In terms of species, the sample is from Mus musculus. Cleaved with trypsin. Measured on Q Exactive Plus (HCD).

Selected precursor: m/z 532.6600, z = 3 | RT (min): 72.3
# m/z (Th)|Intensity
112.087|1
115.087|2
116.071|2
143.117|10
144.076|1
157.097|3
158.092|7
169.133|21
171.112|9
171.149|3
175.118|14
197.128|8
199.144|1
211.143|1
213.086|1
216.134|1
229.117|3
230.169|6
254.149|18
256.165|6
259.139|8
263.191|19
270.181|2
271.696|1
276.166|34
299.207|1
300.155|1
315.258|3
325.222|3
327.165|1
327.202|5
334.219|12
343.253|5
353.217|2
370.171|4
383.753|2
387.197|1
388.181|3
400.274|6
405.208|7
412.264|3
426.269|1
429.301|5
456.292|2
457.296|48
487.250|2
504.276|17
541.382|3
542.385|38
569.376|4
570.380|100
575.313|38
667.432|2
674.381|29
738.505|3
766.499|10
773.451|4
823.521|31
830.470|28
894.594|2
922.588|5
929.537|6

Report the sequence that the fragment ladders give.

The precursor at m/z 532.6600, charge 3+, has a neutral mass of 1594.958 Da.

y series read C-terminus first; origin at water plus a proton (19.018):
y1 175.118: +156.100 = R
y2 276.166: +101.048 = T
y3 405.208: +129.042 = E
y4 504.276: +99.068 = V
y5 575.313: +71.037 = A
y6 674.381: +99.068 = V
y7 773.451: +99.070 = V
y8 830.470: +57.019 = G
y9 929.537: +99.067 = V
What remains between the final y ion and the whole peptide (MH+)? 666.43 = residues left unassigned

b series from the N-terminal end, starting value H+ (1.007):
b1 343.253: +342.246 = L/I with the terminal +229.16
b2 400.274: +57.021 = G
b3 457.296: +57.022 = G
b4 570.380: +113.084 = L/I
b5 667.432: +97.052 = P
b6 766.499: +99.067 = V
b7 823.521: +57.022 = G
b8 922.588: +99.067 = V

The matched peptide reads (+229.16)-LGGIPVGVVAVETR and has a calculated mass of 1594.961 Da. These steps cannot tell L from I.

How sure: 99%
Peaks accounted for: 175.118: y1, 276.166: y2, 405.208: y3, 504.276: y4, 575.313: y5, 674.381: y6, 773.451: y7, 830.470: y8, 929.537: y9, 343.253: b1, 400.274: b2, 457.296: b3, 570.380: b4, 667.432: b5, 766.499: b6, 823.521: b7, 922.588: b8, 158.092: y1-NH3, 259.139: y2-NH3, 387.197: y3-H2O, 388.181: y3-NH3, 487.250: y4-NH3, 315.258: a1, 429.301: a3, 542.385: a4, 738.505: a6, 894.594: a8, 143.117: int(GI-CO), 157.097: int(VG), 169.133: int(PV-CO), 171.112: int(GI), 171.149: int(VV-CO), 197.128: int(PV), 199.144: int(VV), 211.143: int(IP), 229.117: int(VE), 254.149: int(PVG), 256.165: int(VGV), 270.181: int(VVA), 300.155: int(AVE), 327.202: int(GVVA), 353.217: int(PVGV), 112.087: R-NH3 immonium, 230.169: intact tag